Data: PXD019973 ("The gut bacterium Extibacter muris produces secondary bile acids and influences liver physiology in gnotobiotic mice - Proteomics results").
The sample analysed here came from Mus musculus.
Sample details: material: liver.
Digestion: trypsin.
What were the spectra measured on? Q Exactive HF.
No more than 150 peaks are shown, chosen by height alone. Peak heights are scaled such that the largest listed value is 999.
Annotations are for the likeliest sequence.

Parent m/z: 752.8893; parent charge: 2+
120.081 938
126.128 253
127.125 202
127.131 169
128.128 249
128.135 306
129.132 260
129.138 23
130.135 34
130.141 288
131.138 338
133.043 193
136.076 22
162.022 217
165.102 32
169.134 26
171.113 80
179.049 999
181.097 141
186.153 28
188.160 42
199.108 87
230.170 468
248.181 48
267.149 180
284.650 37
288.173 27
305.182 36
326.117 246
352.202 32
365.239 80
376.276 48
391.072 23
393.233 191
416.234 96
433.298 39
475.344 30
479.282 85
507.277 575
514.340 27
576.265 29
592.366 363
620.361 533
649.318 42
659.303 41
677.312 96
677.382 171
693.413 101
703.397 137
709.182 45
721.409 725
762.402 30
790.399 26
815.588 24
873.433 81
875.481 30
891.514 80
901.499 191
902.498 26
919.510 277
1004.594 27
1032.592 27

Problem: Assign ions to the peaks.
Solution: 179.049 [y1 +C[+57.0215]], 326.117 [y2 +F], 393.233 [b1 +[+229.1629]-Y], 507.277 [b2 +N], 620.361 [b3 +L], 721.409 [b4 +T], 919.510 [b6 +PT], 1032.592 [b7 +I], 703.397 [b4-H2O], 901.499 [b6-H2O], 365.239 [a1], 479.282 [a2], 592.366 [a3], 693.413 [a4], 891.514 [a6], 1004.594 [a7], 171.113 [int TP-CO], 181.097 [int TP-H2O], 199.108 [int TP], 120.081 [imm. F], 133.043 [imm. C(cam)], 136.076 [imm. Y], 230.170 [whole tag], 126.128 [reporter ion], 127.125 [reporter ion], 127.131 [reporter ion], 128.128 [reporter ion], 128.135 [reporter ion], 129.132 [reporter ion], 129.138 [reporter ion], 130.135 [reporter ion], 130.141 [reporter ion], 131.138 [reporter ion], 902.498 [b6-H2O isotope]

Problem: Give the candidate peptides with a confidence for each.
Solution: [+229.1629]-YNLTPTIFFC[+57.0215] (99%)

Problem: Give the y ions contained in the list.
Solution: y1 and y2.

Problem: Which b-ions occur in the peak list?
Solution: b1, b2, b3, b4, b6 and b7.

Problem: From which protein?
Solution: Sorbitol dehydrogenase (Sord, Q64442), residues 111 to 120.